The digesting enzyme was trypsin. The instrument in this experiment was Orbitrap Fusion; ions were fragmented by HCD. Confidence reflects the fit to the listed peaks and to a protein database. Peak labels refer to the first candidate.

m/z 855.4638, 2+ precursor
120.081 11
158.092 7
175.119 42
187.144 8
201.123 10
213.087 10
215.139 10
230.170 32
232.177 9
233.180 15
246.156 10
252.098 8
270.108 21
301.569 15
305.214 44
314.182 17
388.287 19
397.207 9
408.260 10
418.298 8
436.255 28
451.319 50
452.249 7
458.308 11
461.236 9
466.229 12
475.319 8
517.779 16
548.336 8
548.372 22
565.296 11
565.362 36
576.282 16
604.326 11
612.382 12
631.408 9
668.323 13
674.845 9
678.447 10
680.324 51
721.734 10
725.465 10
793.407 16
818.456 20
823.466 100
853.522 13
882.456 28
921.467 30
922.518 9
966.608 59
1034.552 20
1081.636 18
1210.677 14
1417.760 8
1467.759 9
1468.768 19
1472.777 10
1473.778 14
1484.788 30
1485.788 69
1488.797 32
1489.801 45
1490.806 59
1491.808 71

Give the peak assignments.
mz,ion
158.092,y1-17
175.119,y1
246.156,y2
305.214,tag ion
408.260,a1
436.255,b1
458.308,y4
565.296,b2
612.382,y6-64
680.324,b3
725.465,y7-64
793.407,b4
823.466,precursor-64^2
853.522,y8-64
921.467,b5
966.608,y9-64
1034.552,b6
1081.636,y10-64
1210.677,y11-64

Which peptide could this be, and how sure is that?
[+304.2071]-MEDIQLAM[+15.9949]VIAR, secure

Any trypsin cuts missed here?
None.

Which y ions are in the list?
y1, y2 and y4.

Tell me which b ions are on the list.
b1, b2, b3, b4, b5 and b6.

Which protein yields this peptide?
Dmx-like 2 (Dmxl2, F1M3W5), residues 1746 to 1757.